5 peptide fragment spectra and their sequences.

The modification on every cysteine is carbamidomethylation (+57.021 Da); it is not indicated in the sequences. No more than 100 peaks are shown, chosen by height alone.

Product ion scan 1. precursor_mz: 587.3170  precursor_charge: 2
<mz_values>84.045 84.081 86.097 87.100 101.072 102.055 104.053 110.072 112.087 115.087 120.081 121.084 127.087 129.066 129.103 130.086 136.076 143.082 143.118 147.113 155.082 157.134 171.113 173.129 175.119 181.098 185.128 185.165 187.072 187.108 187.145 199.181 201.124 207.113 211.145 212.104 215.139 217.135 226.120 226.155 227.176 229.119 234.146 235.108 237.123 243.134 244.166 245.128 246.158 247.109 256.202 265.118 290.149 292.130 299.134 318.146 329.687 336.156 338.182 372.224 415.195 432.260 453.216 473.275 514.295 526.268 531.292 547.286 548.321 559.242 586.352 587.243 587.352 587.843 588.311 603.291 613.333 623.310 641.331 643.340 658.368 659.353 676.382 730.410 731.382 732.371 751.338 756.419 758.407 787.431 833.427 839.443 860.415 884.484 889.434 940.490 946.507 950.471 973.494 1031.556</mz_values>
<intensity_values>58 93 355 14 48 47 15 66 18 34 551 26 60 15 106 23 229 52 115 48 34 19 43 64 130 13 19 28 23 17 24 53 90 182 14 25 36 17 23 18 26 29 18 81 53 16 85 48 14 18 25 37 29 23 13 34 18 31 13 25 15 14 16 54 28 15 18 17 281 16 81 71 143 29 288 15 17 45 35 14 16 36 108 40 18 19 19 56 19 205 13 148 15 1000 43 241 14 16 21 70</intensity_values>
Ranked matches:
1. AAFPGGSITGAPK (0.99)
Calculated monoisotopic mass: 1172.6190 Da; Error: +0.4 ppm; Backbone bonds with an ion: 8 of 12; Measured neutral mass: 1172.619 Da
Peak labels: 84.08 imm(K-NH3) | 86.10 imm(L/I) | 87.10 imm(L/I) M+1 | 101.07 internal-GA-CO | 115.09 a2 | 120.08 imm(F) | 121.08 imm(F) M+1 | 127.09 internal-PG-CO | 129.07 internal-GA | 129.10 y1-H2O | 130.09 y1-NH3 | 143.08 b2 | 147.11 y1 | 155.08 internal-PG | 173.13 internal-SI-CO | 187.15 internal-IT-CO | 201.12 internal-SI | 212.10 internal-PGG | 215.14 internal-IT | 217.14 internal-FP-CO | 226.12 internal-GAP | 226.16 y2-H2O | 244.17 y2 | 245.13 internal-FP | 290.15 b3 | 299.13 internal-PGGS | 372.22 y4 | 473.28 y5 | 730.41 y8 | 787.43 y9 | 884.48 y10 | 1031.56 y11

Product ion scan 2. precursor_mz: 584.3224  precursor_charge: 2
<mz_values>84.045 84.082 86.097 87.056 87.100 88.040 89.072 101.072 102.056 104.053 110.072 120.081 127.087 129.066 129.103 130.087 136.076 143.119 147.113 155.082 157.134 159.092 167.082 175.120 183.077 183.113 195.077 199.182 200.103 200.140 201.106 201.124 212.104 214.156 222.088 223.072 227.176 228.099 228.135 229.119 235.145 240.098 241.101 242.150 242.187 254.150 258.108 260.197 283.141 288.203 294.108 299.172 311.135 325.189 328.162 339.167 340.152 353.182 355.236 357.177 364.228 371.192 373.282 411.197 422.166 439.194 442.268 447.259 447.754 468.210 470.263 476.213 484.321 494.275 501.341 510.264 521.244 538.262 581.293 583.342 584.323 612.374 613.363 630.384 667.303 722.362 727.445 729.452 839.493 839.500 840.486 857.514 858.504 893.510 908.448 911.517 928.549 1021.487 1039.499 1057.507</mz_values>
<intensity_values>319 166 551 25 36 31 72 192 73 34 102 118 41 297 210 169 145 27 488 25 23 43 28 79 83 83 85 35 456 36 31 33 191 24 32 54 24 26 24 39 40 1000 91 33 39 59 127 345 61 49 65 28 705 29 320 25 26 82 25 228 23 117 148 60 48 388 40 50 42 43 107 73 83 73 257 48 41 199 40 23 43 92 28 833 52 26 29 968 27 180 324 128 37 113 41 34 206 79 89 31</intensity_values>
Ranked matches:
1. [Gln->pyro-Glu]-QQAQVEQILK (0.99)
Calculated monoisotopic mass: 1166.6295 Da; Error: +0.6 ppm; Backbone bonds with an ion: 8 of 9; Measured neutral mass: 1166.630 Da
Peak labels: 84.05 a1 | 84.08 imm(K-NH3) | 86.10 imm(L/I) | 87.10 imm(L/I) M+1 | 101.07 imm(Q) | 102.06 imm(E) | 129.10 y1-H2O | 130.09 y1-NH3 | 147.11 y1 | 199.18 internal-IL-CO | 200.10 internal-QA | 200.14 internal-QV-CO | 201.11 internal-QA M+1 | 201.12 internal-VE-CO | 212.10 a2 | 214.16 internal-QI-CO | 222.09 b2-H2O | 223.07 b2-NH3 | 227.18 internal-IL | 228.14 internal-QV | 229.12 internal-VE | 240.10 b2 | 241.10 b2 M+1 | 242.15 internal-QI | 242.19 y2-H2O | 258.11 internal-EQ | 260.20 y2 | 283.14 a3 | 294.11 b3-NH3 | 299.17 internal-AQV | 311.14 b3 | 328.16 internal-QAQ | 339.17 internal-QVE-H2O | 353.18 internal-EQI-H2O | 355.24 internal-QIL | 357.18 internal-QVE | 371.19 internal-EQI | 373.28 y3 | 411.20 a4 | 422.17 b4-NH3 | 439.19 b4 | 470.26 internal-VEQI | 501.34 y4 | 510.26 a5 | 538.26 b5 | 584.32 precursor++ | 612.37 y5-H2O | 613.36 y5-NH3 | 630.38 y5 | 667.30 b6 | 729.45 y6 | 839.50 y7-H2O | 840.49 y7-NH3 | 857.51 y7 | 908.45 b8 | 911.52 y8-NH3 | 928.55 y8

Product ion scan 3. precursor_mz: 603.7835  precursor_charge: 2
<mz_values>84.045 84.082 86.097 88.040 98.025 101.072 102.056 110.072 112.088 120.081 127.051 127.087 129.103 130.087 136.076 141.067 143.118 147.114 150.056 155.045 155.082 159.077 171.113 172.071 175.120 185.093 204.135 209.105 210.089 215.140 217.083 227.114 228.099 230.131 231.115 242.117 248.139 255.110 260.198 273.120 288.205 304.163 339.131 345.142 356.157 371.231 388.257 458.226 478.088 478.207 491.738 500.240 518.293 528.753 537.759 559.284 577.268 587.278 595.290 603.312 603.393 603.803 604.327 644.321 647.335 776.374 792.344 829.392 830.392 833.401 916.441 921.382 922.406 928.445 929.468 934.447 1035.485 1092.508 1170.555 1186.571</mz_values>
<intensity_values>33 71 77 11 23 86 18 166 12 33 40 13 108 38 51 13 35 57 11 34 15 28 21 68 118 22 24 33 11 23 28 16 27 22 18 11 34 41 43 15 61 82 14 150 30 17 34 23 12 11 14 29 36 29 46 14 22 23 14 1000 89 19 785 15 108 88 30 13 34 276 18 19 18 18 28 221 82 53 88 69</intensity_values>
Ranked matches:
1. NGTTGEETELR (0.99)
Calculated monoisotopic mass: 1205.5524 Da; Error: +0.0 ppm; Backbone bonds with an ion: 9 of 10; Measured neutral mass: 1205.552 Da
Peak labels: 84.05 imm(E-H2O) | 86.10 imm(L/I) | 102.06 imm(E) | 112.09 imm(R-NH3) | 141.07 internal-GT-H2O | 155.05 b2-NH3 | 159.08 internal-GT | 172.07 b2 | 175.12 y1 | 255.11 b3-H2O | 273.12 b3 | 288.21 y2 | 356.16 b4-H2O | 518.29 y4 | 537.76 y10-H2O++ | 647.34 y5 | 776.37 y6 | 833.40 y7 | 916.44 y8-H2O | 934.45 y8 | 1035.49 y9 | 1092.51 y10

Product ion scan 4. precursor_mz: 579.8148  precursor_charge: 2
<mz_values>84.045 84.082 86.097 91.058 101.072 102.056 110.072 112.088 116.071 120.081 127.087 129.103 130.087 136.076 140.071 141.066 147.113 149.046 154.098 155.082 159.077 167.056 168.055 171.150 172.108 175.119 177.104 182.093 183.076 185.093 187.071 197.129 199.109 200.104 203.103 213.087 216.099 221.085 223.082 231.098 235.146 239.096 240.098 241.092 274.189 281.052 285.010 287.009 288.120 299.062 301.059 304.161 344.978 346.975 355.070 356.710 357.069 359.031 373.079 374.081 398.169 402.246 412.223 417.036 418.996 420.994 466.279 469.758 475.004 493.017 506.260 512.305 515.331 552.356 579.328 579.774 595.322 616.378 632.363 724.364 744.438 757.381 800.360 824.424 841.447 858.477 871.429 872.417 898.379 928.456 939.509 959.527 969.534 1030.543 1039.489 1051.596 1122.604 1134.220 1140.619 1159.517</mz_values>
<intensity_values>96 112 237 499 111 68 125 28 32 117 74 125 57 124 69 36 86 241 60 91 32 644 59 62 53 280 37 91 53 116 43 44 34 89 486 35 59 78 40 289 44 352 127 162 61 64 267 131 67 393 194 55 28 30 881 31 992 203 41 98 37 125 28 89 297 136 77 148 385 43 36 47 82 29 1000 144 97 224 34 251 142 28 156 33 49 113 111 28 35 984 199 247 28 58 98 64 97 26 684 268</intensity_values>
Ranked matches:
1. QATNQTLQVR (0.90)
Calculated monoisotopic mass: 1157.6153 Da; Error: -0.2 ppm; Backbone bonds with an ion: 8 of 9; Measured neutral mass: 1157.615 Da
Peak labels: 84.05 imm(Q-NH3) | 86.10 imm(L/I) | 101.07 a1 | 112.09 imm(R-NH3) | 172.11 a2 | 175.12 y1 | 182.09 b2-H2O | 183.08 b2-NH3 | 200.10 b2 | 274.19 y2 | 398.17 b4-NH3 | 402.25 y3 | 515.33 y4 | 616.38 y5 | 744.44 y6 | 757.38 b7 | 841.45 y7-NH3 | 858.48 y7 | 959.53 y8

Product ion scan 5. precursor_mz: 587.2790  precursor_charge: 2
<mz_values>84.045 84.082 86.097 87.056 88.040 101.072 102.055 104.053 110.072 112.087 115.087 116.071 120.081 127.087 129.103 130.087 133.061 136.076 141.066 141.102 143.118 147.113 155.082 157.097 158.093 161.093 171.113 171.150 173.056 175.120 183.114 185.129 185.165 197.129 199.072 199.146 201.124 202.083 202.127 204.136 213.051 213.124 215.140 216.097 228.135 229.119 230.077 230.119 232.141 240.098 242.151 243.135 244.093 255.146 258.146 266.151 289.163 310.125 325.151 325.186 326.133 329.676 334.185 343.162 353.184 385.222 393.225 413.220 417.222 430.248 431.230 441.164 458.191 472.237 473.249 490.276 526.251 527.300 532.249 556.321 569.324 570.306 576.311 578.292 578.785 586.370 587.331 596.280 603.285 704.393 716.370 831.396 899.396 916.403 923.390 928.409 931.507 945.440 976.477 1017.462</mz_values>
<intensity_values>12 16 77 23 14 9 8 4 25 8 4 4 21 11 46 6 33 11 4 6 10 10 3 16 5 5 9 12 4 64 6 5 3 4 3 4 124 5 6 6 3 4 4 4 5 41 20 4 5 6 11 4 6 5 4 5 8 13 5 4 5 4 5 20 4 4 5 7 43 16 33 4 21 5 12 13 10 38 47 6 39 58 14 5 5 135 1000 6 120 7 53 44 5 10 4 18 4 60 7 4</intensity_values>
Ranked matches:
1. DLNDLADQNR (0.99)
Calculated monoisotopic mass: 1172.5422 Da; Error: +1.1 ppm; Backbone bonds with an ion: 8 of 9; Measured neutral mass: 1172.543 Da
Peak labels: 84.05 imm(Q-NH3) | 86.10 imm(L/I) | 87.06 imm(N) | 88.04 a1 | 101.07 imm(Q) | 112.09 imm(R-NH3) | 158.09 y1-NH3 | 175.12 y1 | 185.13 internal-LA | 201.12 a2 | 202.08 internal-ND-CO | 202.13 a2 M+1 | 216.10 internal-DQ-CO | 228.14 internal-LN | 229.12 b2 | 230.08 internal-ND | 230.12 b2 M+1 | 244.09 internal-DQ | 289.16 y2 | 325.15 b3-H2O | 326.13 b3-NH3 | 343.16 b3 | 417.22 y3 | 441.16 b4-NH3 | 458.19 b4 | 532.25 y4 | 603.29 y5 | 716.37 y6 | 831.40 y7 | 928.41 y8-NH3 | 945.44 y8

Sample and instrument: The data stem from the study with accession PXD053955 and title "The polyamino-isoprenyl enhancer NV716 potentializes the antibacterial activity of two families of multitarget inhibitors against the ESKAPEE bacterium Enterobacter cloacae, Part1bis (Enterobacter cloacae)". The sample was obtained from Enterobacter cloacae. Digest: trypsin. The peptides were measured on Q Exactive Plus. These are deconvoluted peaks, so an ion of higher charge, the precursor included, can appear at its 1+ m/z.